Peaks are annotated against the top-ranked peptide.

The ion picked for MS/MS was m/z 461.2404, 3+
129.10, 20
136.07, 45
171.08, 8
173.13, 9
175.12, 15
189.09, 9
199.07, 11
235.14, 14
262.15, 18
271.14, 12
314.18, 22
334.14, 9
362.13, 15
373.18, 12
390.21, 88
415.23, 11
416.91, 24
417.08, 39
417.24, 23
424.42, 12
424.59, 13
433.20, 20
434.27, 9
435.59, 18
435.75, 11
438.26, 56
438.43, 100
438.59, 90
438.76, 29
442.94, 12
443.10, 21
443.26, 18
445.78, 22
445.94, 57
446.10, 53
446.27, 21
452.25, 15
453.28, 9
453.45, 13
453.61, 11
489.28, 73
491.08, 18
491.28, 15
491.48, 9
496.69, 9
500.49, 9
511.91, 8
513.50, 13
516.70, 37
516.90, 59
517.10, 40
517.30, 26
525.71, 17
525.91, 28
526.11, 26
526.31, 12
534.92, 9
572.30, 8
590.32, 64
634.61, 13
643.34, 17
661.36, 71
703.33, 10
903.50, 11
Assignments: y1 +R at 175.12, y2 +S at 262.15, y3 +Q at 390.21, y4 +V at 489.28, y5 +T at 590.32, y6 +A at 661.36, y7 +K(gg) at 903.50, y7++ at 452.25, y3-NH3 at 373.18, y6-H2O at 643.34, b2-H2O at 199.07, b3-H2O at 362.13, b5-H2O at 703.33, a2 at 189.09, K(gg)AT internal at 415.23, Y immonium at 136.07
Best candidate: ESYVK(gg)ATVQSR
Estimated confidence: 0.99
Not ruled out: nothing close
Elemental formula: C58H96N18O21; Theoretical neutral mass: 1380.6997 Da; Precursor mass error: -0.3 ppm; Share of listed intensity explained: 30%; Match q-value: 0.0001; Source protein: Myosin-4 (Myh4, Q5SX39); Location: 45-55; Protein's organism: Mus musculus; Precursor neutral mass: 1380.699 Da; Order taken from the database: E1-V4

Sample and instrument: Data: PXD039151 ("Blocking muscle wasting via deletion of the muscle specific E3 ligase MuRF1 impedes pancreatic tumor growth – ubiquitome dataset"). Derived from Mus musculus. Sample conditions: material: tibialis anterior muscle (pooled); extract: diGly (K-ε-GG) ubiquitin remnant peptide enrichment. Digestion of the proteins employed trypsin. Spectra were acquired by HCD fragmentation; the instrument was Orbitrap Fusion Lumos.